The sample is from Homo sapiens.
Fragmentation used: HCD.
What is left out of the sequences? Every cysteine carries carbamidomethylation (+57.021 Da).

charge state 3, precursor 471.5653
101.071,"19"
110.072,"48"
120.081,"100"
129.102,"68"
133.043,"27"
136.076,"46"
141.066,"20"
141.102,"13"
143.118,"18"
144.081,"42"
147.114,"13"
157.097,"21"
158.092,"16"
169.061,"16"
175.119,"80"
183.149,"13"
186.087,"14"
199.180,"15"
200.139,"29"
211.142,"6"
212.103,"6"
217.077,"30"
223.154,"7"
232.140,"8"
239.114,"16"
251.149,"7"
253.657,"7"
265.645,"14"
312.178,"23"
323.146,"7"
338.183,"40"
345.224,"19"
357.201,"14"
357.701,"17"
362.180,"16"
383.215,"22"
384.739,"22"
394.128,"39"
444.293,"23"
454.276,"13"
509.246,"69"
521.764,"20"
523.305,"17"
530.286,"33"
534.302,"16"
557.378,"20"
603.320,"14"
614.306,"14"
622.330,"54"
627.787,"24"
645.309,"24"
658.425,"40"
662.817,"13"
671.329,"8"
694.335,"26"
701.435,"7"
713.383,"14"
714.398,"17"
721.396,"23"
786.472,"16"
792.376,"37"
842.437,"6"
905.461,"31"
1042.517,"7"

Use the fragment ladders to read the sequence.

Taking the precursor at m/z 471.5653 with its charge of 3+, we get a neutral mass of 1411.674 Da.

y ions: C-terminus first, starting mass water plus a proton (19.018):
y1 175.119: +156.101 = R
y2 312.178: +137.059 = H
y3 383.215: +71.037 = A
y4 530.286: +147.071 = F
y5 645.309: +115.023 = D
y6 792.376: +147.067 = F
y7 905.461: +113.085 = L/I
y8 1042.517: +137.056 = H
From the final y ion to the full peptide (MH+): 370.16 = a gap that this step does not resolve

Combined: <370.16>HLFDFAHR. These steps give only the mass of each gap. L is written for L/I.

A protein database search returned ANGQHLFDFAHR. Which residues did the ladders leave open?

Gap 370.16 -> ANGQ (370.160)
Total: 1411.675 Da calculated, 1411.674 Da from the precursor.

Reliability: 99%
Fragment matches: 120.081 (immonium F) | 175.119 (y1) | 110.072 (immonium H) | 792.376 (y6) | 530.286 (y4) | 905.461 (y7) | 645.309 (y5) | 312.178 (y2) | 383.215 (y3) | 521.764 (y8 2+) | 101.071 (immonium Q) | 169.061 (b2-NH3) | 158.092 (a2) | 186.087 (b2) | 614.306 (y10 2+) | 265.645 (y4 2+) | 662.817 (y11-NH3 2+) | 671.329 (y11 2+) | 323.146 (int GQH) | 1042.517 (y8)